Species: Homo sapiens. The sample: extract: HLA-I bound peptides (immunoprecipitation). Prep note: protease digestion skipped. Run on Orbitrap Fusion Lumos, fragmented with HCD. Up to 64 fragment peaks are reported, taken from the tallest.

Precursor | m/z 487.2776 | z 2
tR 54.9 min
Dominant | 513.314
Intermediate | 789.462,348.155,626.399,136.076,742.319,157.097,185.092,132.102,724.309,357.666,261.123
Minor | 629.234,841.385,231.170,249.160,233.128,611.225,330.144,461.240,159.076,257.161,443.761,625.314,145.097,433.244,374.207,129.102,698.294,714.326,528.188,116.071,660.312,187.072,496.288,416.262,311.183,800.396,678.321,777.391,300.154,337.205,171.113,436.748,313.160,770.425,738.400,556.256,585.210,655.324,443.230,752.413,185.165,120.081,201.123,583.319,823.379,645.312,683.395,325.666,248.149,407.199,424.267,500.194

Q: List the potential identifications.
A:
* SPYLPGRLA (prob. 99%)

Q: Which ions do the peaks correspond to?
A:
416.26 → y(4)
513.31 → y(5) +P
257.16 → y(5)^2
626.40 → y(6) +L
789.46 → y(7) +Y
443.76 → y(8)^2 +P
185.09 → b(2) +SP
348.16 → b(3) +Y
461.24 → b(4) +L
496.29 → y(5)-NH3
330.14 → b(3)-H2O
443.23 → b(4)-H2O
157.10 → a(2)
433.24 → a(4)
233.13 → PY-CO internal
261.12 → PY internal
311.18 → PGR internal
374.21 → PYL internal
424.27 → LPGR internal
136.08 → Y immonium

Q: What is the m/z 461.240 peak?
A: Peak at m/z 461.240, assigned b(4): the first 4 residues (SPYL), charge 1+.